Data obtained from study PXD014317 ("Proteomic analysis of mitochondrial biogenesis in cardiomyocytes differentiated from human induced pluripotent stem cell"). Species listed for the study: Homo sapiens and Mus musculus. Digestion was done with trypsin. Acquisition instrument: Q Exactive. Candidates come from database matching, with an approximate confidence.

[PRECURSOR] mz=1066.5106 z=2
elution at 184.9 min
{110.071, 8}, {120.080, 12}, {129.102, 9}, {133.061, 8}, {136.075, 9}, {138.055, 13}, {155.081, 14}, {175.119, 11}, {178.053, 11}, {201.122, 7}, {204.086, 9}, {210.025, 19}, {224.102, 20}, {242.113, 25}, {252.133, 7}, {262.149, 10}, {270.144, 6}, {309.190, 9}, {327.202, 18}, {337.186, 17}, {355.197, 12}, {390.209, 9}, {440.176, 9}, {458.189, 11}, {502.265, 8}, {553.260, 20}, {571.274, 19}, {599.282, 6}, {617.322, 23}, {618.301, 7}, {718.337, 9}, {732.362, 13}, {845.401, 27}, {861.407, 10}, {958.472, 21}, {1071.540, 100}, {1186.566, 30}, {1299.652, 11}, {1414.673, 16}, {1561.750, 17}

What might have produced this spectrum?
TDPGSIFDLDPLEDNIQSR
Confidence: probable
Could also be: TDPGSIFDIDPLEDNIQSR (outside chance)

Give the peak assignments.
| m/z | ion |
|---|---|
| 1071.540 | y9 |
| 1186.566 | y10 |
| 242.113 | int PGS |
| 958.472 | y17^2+ |
| 224.102 | int PGS-18 |
| 553.260 | b6-18 |
| 571.274 | b6 |
| 1561.750 | y13 |
| 1414.673 | y12 |
| 155.081 | int PG |
| 732.362 | y6 |
| 120.080 | imm F |
| 355.197 | int PGSI |
| 1299.652 | y11 |
| 458.189 | b5 |
| 175.119 | y1 |
| 861.407 | y7 |
| 262.149 | y2 |
| 718.337 | b7 |
| 390.209 | y3 |
| 440.176 | b5-18 |
| 502.265 | int PGSIF |
| 201.122 | int SI |